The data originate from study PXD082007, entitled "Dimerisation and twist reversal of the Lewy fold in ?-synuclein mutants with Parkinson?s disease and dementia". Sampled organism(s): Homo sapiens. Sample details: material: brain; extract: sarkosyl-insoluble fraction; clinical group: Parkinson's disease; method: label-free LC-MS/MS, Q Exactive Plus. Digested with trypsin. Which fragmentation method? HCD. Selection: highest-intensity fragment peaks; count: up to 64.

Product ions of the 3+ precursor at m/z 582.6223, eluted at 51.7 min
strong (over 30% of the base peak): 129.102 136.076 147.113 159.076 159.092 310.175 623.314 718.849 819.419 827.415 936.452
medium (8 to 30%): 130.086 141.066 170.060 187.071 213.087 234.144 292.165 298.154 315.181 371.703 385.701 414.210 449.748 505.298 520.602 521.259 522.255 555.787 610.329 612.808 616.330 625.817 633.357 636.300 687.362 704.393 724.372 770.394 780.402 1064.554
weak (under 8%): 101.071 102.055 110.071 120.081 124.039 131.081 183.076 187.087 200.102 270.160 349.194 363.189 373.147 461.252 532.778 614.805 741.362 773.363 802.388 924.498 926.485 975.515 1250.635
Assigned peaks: y1 at 147.113 | y2 at 310.175 | y4 at 522.255 | y5 at 636.300 | y10²⁺ at 623.314 | y11²⁺ at 687.362 | y12²⁺ at 780.402 | y12³⁺ at 520.602 | b2 at 187.071 | b3 at 373.147 | b9²⁺ at 555.787 | b10²⁺ at 612.808 | b12²⁺ at 718.849 | y1-H2O at 129.102 | y1-NH3 at 130.086 | y2-H2O at 292.165 | y10-NH3²⁺ at 614.805 | a2 at 159.076 | int PD at 213.087 | int WK at 315.181 | int PRQID at 610.329 | int PRQIDN at 724.372 | imm. Q at 101.071 | imm. E at 102.055 | imm. Y at 136.076 | imm. W at 159.092
Best match: GEWKPRQIDNPDYK (99%)
Modified residues: none | Molecular formula: C78H116N22O24 | Backbone bonds with an ion: 7 of 13 | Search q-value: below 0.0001 | Protein match: Calreticulin (CALR, P27797) | Protein positions: 273-286 | Taxon: Homo sapiens | Measured neutral mass: 1744.845 Da | Order not shown by the fragments: G1-E2, P5-D9, P11-D12